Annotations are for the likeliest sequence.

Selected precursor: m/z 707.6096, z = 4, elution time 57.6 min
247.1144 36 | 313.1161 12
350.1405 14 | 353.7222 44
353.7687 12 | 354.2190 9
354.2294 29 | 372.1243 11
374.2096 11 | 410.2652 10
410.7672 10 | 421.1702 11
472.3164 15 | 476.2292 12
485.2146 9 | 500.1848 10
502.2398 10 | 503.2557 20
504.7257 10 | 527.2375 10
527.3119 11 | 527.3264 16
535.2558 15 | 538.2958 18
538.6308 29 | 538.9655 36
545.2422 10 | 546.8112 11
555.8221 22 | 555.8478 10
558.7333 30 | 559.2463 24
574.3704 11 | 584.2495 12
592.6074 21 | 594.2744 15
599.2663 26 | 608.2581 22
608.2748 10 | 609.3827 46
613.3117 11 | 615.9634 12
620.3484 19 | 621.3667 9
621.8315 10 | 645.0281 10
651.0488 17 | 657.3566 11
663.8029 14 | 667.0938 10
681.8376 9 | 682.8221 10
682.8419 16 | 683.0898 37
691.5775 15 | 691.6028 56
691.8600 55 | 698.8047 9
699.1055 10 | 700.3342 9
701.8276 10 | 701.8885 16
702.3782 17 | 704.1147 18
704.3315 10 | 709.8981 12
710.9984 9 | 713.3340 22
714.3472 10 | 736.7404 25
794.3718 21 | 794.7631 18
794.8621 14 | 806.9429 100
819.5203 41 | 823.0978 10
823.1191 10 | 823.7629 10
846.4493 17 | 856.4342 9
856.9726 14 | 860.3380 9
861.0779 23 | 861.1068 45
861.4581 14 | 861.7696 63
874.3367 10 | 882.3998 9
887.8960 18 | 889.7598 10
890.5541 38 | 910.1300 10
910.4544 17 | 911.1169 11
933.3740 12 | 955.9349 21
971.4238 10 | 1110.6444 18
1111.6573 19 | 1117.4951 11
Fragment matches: y4 472.3164, y5 +H 609.3827, y6²⁺ +P 353.7222, y7 +L 819.5203, y7²⁺ 410.2652, y8 +A 890.5541, y9²⁺ +Y 527.3119, y10 +G 1110.6444, y10²⁺ 555.8221, y11²⁺ +E 620.3484, y12²⁺ +Y 701.8885, y14²⁺ +PI 806.9429, y14³⁺ 538.2958, y24³⁺ 861.1068, y25³⁺ +M[Oxidation] 910.1300, y25⁴⁺ 682.8419, b2 +VM[Oxidation] 247.1144, b11²⁺ 558.7333, b12²⁺ +V 608.2748, b14²⁺ +PI 713.3340, b15²⁺ +Y 794.8621, b17²⁺ +EG 887.8960, b9-H2O 860.3380, b12-H2O²⁺ 599.2663, b14-H2O²⁺ 704.3315, p-CH4SO⁴⁺ 691.6028, int. PIY 374.2096, int. EGYA 421.1702, y7²⁺ M+1 410.7672, y14³⁺ M+1 538.6308, y14³⁺ M+2 538.9655, y25⁴⁺ M+1 683.0898, p-CH4SO⁴⁺ M+1 691.8600, y10 M+1 1111.6573
Call: VM[Oxidation]DSGDGVTHTVPIYEGYALPHAILR, probability 0.98
Molecular formula: C126H195N33O39S
Monoisotopic mass: 2826.4011 Da
Precursor mass error: +2.9 ppm
Explained intensity: 50%
Cleavages seen: 13 of 25
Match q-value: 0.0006
Measured neutral mass: 2826.409 Da
Termini: one end was not made by the enzyme
Order not shown by the fragments: D3-T11, P13-I14, A23-R26

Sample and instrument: The analysed material came from Bos taurus. The study examines the gut microbiome of a herd of rewilded cattle foraging on forest plants, grasses and seaweeds, using metagenomics, metaproteomics and plant DNA sequencing. Faecal samples from one collection period were analysed by metaproteomics to see which forages are digested and how microbial functions look. Sample conditions: material: feces; setting: rewilded free-ranging herd, forest and coastal foraging; extract: microbial cell protein, in-gel tryptic digest. Digestion enzyme: trypsin. MS/MS acquired on timsTOF Pro.